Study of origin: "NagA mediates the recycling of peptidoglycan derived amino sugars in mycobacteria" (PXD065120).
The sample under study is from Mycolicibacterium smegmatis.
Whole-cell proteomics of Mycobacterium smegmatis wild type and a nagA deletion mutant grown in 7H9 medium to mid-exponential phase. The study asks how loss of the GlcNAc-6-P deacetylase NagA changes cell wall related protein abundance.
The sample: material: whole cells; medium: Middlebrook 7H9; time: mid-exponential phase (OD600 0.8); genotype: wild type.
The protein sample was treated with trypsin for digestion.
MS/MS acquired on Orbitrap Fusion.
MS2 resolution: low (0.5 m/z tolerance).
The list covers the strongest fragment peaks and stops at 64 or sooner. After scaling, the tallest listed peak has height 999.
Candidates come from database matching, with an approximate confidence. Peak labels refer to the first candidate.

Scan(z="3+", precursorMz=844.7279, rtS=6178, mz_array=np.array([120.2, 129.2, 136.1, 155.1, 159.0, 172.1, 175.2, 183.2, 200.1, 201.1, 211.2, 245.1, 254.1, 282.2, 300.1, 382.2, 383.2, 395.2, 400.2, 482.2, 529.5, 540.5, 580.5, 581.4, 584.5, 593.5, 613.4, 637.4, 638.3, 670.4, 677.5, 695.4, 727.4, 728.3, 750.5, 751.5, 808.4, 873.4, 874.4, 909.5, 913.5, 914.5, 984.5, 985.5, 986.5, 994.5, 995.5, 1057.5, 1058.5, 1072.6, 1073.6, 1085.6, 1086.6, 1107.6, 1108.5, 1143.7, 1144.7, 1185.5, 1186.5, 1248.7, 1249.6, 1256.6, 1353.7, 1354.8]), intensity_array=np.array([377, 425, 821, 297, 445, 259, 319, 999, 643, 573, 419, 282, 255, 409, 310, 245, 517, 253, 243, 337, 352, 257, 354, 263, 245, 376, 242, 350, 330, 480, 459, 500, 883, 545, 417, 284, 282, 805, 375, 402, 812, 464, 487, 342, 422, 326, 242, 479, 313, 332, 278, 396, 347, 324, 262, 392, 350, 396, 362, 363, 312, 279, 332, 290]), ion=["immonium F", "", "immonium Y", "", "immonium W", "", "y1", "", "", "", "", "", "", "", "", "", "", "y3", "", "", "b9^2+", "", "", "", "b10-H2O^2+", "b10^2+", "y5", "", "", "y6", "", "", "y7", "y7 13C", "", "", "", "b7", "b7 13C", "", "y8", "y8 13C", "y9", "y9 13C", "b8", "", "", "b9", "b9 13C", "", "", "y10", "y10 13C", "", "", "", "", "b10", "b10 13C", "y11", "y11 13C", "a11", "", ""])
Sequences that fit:
  NWRDDADLAQVYTAWGGFAYGR (confident)
Formula: C115H158N32O34 | Calculated monoisotopic mass: 2531.1618 Da | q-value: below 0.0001 | Neutral mass: 2531.162 Da | Order taken from the database: N1-D7, F18-A19, Y20-G21